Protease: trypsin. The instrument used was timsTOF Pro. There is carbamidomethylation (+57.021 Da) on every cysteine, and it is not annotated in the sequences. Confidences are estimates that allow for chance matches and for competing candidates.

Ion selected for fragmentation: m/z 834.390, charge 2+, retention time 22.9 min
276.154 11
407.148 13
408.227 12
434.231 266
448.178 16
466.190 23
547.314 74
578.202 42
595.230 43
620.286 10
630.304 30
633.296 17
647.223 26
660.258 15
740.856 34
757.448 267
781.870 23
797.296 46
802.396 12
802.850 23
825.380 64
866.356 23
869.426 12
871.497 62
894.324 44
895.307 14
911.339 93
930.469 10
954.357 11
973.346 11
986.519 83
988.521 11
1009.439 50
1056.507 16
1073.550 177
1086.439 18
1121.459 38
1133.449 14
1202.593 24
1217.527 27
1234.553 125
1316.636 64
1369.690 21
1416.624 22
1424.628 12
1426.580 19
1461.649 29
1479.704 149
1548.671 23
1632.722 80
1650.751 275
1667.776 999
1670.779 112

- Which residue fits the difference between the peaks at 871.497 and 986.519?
  The residue mass of aspartate (D) is 115.027, which matches the gap of 115.022.

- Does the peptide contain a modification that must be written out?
  Negative.

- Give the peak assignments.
  - 434.23: y4
- 547.31: y5 +I
- 757.45: y7 +PL
- 871.50: y8 +N
- 986.52: y9 +D
- 1073.55: y10 +S
- 1202.59: y11 +E
- 1316.64: y12 +N
- 1479.70: y13 +Y
- 466.19: b4
- 595.23: b5 +E
- 797.30: b7 +SD
- 911.34: b8 +N
- 1121.46: b10 +PL
- 1234.55: b11 +I
- 1056.51: y10-NH3
- 781.87: y14-H2O(2+)
- 448.18: b4-H2O
- 578.20: b5-NH3
- 894.32: b8-NH3
- 1217.53: b11-NH3
- 825.38: p-H2O(2+)
- 1667.78: p

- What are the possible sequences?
  1) STYNESDNPLISTAR: firm, 99%

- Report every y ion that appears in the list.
  y4, y5, y7, y8, y9, y10, y11, y12 and y13.

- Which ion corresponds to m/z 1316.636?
  m/z 1316.636 is y12: the last 12 residues (NESDNPLISTAR), charge 1+.

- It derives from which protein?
  Mitochondrial import inner membrane translocase subunit TIM44 (PDIGIT_LOCUS960, A0A9W4U5B5), residues 410 to 424.

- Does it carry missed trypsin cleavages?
  No.